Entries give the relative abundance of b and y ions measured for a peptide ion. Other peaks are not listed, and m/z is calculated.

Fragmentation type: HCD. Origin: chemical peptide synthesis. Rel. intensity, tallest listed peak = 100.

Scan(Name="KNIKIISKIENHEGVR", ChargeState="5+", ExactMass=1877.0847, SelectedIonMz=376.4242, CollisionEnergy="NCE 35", mz_values=np.array([166.108, 175.119, 243.145, 274.187, 299.159, 299.208, 331.209, 355.750, 356.180, 356.229, 361.196, 390.207, 420.702, 427.902, 460.251, 465.597, 477.244, 484.324, 508.295, 541.291, 584.807, 597.310, 597.408, 641.349, 697.891, 710.492, 711.353, 797.524, 840.396, 953.480, 1168.607]), intensity_values=np.array([1, 70, 9, 10, 31, 2, 100, 1, 17, 18, 2, 5, 16, 3, 54, 1, 23, 7, 1, 10, 22, 18, 2, 4, 1, 1, 17, 1, 23, 15, 1]), assignment=["y3++", "y1", "b2", "y2", "y5++", "b5++", "y3", "b6++", "y6++", "b3", "y9+++", "y10+++", "y7++", "y11+++", "y4", "y12+++", "y8++", "b4", "y13+++", "y9++", "y10++", "y5", "b5", "y11++", "y12++", "b6", "y6", "b7", "y7", "y8", "y10"])

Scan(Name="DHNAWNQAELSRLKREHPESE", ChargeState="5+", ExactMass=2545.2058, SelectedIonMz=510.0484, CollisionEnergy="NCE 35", mz_values=np.array([148.060, 184.072, 235.092, 253.093, 312.630, 364.135, 367.136, 369.651, 433.681, 438.173, 461.188, 494.267, 537.281, 560.960, 603.646, 624.253, 641.661, 684.355, 738.295, 740.897, 805.418, 840.937]), intensity_values=np.array([100, 3, 38, 80, 23, 2, 61, 7, 2, 87, 27, 6, 12, 20, 6, 8, 6, 5, 3, 9, 12, 14]), assignment=["y1", "b3++", "y2", "b2", "b5++", "y3", "b3", "b6++", "b7++", "b4", "y4", "y12+++", "y13+++", "y14+++", "y15+++", "b5", "y16+++", "y11++", "b6", "y12++", "y13++", "y14++"])

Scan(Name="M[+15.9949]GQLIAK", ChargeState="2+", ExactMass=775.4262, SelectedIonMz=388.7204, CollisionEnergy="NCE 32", mz_values=np.array([147.113, 205.064, 218.150, 331.234, 333.123, 444.318, 629.398]), intensity_values=np.array([100, 5, 74, 31, 21, 19, 19]), assignment=["y1", "b2", "y2", "y3", "b3", "y4", "y6"])

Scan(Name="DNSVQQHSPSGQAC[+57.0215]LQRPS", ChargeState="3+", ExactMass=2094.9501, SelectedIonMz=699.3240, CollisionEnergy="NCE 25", mz_values=np.array([106.050, 203.103, 230.077, 244.135, 300.677, 317.109, 359.204, 380.692, 416.178, 416.211, 448.696, 480.240, 487.262, 497.223, 508.751, 540.739, 544.236, 569.250, 600.346, 600.793, 633.279, 644.309, 668.797, 672.295, 712.839, 748.813, 760.377, 776.868, 805.355, 809.354, 831.414, 840.897, 869.384, 890.431, 896.386, 933.947, 947.435, 959.473, 1016.494, 1080.470, 1103.526, 1137.492, 1200.579, 1265.551, 1287.611, 1336.588]), intensity_values=np.array([2, 34, 53, 3, 3, 30, 41, 24, 5, 13, 4, 7, 58, 2, 6, 7, 5, 15, 54, 22, 30, 7, 41, 3, 22, 11, 100, 16, 6, 7, 78, 68, 3, 39, 13, 64, 33, 9, 14, 9, 7, 7, 11, 5, 4, 3]), assignment=["y1", "y2", "b2", "y4++", "y5++", "b3", "y3", "y6++", "b4", "y7++", "b8++", "y8++", "y4", "b9++", "y9++", "b10++", "b5", "b11++", "y5", "y11++", "b12++", "y12++", "b13++", "b6", "y13++", "b14++", "y6", "y14++", "b15++", "b7", "y7", "y15++", "b16++", "y16++", "b8", "y17++", "b17++", "y8", "y9", "b10", "y10", "b11", "y11", "b12", "y12", "b13"])

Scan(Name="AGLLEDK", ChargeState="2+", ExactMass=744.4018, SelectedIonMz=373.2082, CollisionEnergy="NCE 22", mz_values=np.array([129.066, 147.113, 242.150, 262.140, 309.179, 337.690, 355.234, 391.182, 484.277, 504.266, 617.350, 674.372]), intensity_values=np.array([20, 8, 26, 19, 41, 5, 3, 32, 2, 100, 46, 80]), assignment=["b2", "y1", "b3", "y2", "y5++", "y6++", "b4", "y3", "b5", "y4", "y5", "y6"])

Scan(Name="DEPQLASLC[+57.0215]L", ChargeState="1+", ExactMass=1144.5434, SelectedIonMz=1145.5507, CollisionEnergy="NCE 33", mz_values=np.array([245.077, 292.133, 342.130, 405.217, 470.188, 492.249, 563.286, 583.272, 654.309, 676.370, 741.341, 854.425, 901.481, 1014.456]), intensity_values=np.array([26, 82, 17, 16, 89, 5, 8, 100, 47, 8, 27, 11, 31, 3]), assignment=["b2", "y2", "b3", "y3", "b4", "y4", "y5", "b5", "b6", "y6", "b7", "b8", "y8", "b9"])

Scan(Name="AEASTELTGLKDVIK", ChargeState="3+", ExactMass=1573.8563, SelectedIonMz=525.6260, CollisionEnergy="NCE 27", mz_values=np.array([147.113, 201.087, 260.197, 272.124, 359.265, 493.816, 558.337, 608.861, 652.377, 687.896, 752.417, 772.493, 873.540, 986.624]), intensity_values=np.array([8, 33, 3, 5, 2, 2, 4, 12, 28, 100, 8, 3, 4, 2]), assignment=["y1", "b2", "y2", "b3", "y3", "y9++", "y10++", "y11++", "y12++", "y13++", "y14++", "y7", "y8", "y9"])